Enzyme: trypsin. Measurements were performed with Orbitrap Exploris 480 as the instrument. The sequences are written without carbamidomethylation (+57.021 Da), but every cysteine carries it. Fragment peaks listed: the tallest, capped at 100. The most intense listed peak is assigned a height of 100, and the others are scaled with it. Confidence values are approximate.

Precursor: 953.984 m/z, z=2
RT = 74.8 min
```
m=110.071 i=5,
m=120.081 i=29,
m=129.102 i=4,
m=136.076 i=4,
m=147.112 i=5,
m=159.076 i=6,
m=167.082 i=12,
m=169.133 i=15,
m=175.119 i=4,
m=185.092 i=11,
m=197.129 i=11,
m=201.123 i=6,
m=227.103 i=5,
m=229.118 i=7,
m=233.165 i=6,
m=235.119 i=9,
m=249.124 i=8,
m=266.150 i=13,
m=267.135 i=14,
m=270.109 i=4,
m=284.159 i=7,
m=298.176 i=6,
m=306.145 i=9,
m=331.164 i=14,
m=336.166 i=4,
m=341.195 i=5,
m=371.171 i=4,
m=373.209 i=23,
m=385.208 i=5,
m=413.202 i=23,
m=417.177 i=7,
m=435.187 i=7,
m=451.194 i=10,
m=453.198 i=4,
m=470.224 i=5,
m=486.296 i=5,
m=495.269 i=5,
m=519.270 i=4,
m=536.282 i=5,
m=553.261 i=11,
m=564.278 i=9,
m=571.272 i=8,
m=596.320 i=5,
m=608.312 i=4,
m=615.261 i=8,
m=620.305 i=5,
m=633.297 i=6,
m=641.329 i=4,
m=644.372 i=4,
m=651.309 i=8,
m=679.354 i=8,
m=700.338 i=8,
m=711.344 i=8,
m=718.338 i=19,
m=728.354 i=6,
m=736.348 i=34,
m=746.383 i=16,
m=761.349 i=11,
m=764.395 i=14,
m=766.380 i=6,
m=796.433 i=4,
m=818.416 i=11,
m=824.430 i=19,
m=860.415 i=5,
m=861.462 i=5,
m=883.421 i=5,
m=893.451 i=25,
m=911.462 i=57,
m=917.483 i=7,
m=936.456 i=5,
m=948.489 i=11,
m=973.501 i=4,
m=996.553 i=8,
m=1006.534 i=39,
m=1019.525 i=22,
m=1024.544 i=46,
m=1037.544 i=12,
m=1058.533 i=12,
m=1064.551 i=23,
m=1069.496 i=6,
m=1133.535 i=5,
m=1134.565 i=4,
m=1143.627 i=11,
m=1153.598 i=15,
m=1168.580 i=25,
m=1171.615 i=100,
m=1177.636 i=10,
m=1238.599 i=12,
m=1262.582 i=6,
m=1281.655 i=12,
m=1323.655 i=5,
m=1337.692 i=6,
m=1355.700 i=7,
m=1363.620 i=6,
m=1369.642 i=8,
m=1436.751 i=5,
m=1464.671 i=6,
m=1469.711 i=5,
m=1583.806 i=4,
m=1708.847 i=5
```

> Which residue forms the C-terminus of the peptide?
F, that is, phenylalanine.

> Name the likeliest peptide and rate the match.
FLPHTDLSLFPSVEGTF
Match probability: 0.99

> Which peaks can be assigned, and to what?
267.135 -> y2; 453.198 -> y4; 736.348 -> y7; 883.421 -> y8; 495.269 -> b4; 596.320 -> b5; 711.344 -> b6; 824.430 -> b7; 911.462 -> b8; 1024.544 -> b9; 1171.615 -> b10; 1355.700 -> b12; 1583.806 -> b14; 249.124 -> y2-H2O; 306.145 -> y3-H2O; 435.187 -> y4-H2O; 718.338 -> y7-H2O; 766.380 -> y14-H2O++; 893.451 -> b8-H2O; 1006.534 -> b9-H2O; 1153.598 -> b10-H2O; 1337.692 -> b12-H2O; 1436.751 -> b13-H2O; 233.165 -> a2; 796.433 -> a7; 996.553 -> a9; 1143.627 -> a10; 159.076 -> int. GT; 167.082 -> int. PS-H2O; 185.092 -> int. PS; 201.123 -> int. LS; 229.118 -> int. DL; 235.119 -> int. PH; 266.150 -> int. PSV-H2O; 284.159 -> int. PSV; 336.166 -> int. PHT; 413.202 -> int. PSVE; 451.194 -> int. PHTD; 470.224 -> int. PSVEG; 564.278 -> int. PHTDL; 571.272 -> int. PSVEGT; 651.309 -> int. PHTDLS; 110.071 -> Imm-H; 120.081 -> Imm-F

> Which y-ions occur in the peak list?
y2, y4, y7 and y8.

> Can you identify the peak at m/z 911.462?
m/z 911.462 is identified as b8, representing the first 8 residues (FLPHTDLS), charge 1+.

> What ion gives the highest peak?
Ion b10 is the peak at m/z 1171.615: the first 10 residues (FLPHTDLSLF), charge 1+.

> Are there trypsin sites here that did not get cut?
The peptide contains none.